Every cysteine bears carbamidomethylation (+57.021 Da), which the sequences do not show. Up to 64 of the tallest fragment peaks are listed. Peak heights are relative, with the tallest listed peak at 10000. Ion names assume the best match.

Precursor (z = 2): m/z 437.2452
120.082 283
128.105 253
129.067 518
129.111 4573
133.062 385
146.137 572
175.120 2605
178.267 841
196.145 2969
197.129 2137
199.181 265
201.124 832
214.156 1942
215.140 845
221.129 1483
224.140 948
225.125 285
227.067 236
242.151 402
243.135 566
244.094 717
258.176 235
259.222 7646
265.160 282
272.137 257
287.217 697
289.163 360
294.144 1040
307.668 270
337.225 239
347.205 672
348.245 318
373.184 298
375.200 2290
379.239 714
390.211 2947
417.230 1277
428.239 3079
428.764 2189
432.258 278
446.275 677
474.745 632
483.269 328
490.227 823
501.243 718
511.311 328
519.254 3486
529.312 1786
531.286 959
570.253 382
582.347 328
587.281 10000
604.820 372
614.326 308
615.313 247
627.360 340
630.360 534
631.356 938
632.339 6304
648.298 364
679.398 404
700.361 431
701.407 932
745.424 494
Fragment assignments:
y1 +R	175.120
y2 +N	289.163
y3 +T	390.211
y4 +E	519.254
y5 +L	632.339
y6 +I	745.424
b2 +QI	242.151
y2-NH3	272.137
y3-NH3	373.184
y4-H2O	501.243
y5-H2O	614.326
y5-NH3	615.313
y5-H2O^2	307.668
b2-H2O	224.140
b2-NH3	225.125
b3-H2O	337.225
a2	214.156
p-H2O^2	428.239
Peptide: QILETNR [0.99]
Formula: C36H64N12O13; Calculated mass: 872.4716 Da; Mass error: +4.9 ppm; Matched intensity: 31%; Bonds covered: 6 of 6; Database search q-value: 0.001; Protein: Chitooligosaccharide deacetylase (RHE_PD00282, Q8KLG4); Residues: 97-103; Measured neutral mass: 872.476 Da

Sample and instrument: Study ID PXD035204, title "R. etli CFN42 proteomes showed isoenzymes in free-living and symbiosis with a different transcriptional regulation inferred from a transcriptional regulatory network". The specimen is from Rhizobium etli CFN 42. The sample: strain: CFN42; material: bacteroids from root nodules; setting: symbiosis with Phaseolus vulgaris; time: 18 days post-inoculation. The digest was prepared with trypsin. Instrument used: LTQ. Fragmentation used: HCD.